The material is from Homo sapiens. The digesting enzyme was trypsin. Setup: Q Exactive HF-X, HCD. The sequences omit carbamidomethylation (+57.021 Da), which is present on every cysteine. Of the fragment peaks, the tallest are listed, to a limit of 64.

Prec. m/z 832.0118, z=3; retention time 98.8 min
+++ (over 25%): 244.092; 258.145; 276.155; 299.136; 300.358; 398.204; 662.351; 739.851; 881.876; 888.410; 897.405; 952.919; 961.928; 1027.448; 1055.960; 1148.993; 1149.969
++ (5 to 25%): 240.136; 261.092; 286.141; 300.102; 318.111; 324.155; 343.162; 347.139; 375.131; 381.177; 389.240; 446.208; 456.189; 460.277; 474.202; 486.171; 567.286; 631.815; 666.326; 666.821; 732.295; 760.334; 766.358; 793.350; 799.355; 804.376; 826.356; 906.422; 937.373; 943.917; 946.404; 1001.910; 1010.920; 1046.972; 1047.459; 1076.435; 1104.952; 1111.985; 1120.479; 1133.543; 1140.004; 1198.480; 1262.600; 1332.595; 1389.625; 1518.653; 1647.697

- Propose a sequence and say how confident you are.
  VGEGMEEGEFS(ph)EAREDMAALEK, 0.99

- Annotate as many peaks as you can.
  GEG internal = 244.092; a3 = 258.145; ME internal = 261.092; y2 = 276.155; b3 = 286.141; EGM-H2O internal = 300.102; EGM internal = 318.111; b4 = 343.162; GEGM internal = 375.131; y3 = 389.240; a5 = 446.208; b5-H2O = 456.189; y4 = 460.277; b5 = 474.202; y10^2 = 567.286; y11^2 = 631.815; y6 = 662.351; y12-H3PO4^2 = 666.326; y12-H3PO4^2 isotope = 666.821; b7 = 732.295; y13-H3PO4^2 = 739.851; p-H3PO4^3 = 799.355; y14-H3PO4^2 = 804.376; y15^2 = 881.876; y8-H2O = 888.410; y16-H3PO4^2 = 897.405; y8 = 906.422; y16-H2O^2 = 937.373; y16^2 = 946.404; y17-H3PO4^2 = 961.928; y17-H2O^2 = 1001.910; y17^2 = 1010.920; y18-H3PO4^2 = 1027.448; y19-H3PO4^2 = 1055.960; y18^2 = 1076.435; y19^2 = 1104.952; y20-H3PO4^2 = 1120.479; y10 = 1133.543; y21-H3PO4^2 = 1148.993; y11 = 1262.600

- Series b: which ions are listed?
  b3, b4, b5 and b7.

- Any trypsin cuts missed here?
  1 skipped, after R14.

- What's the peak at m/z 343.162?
  At m/z 343.162: b4, corresponding to the first 4 residues (VGEG), charge 1+.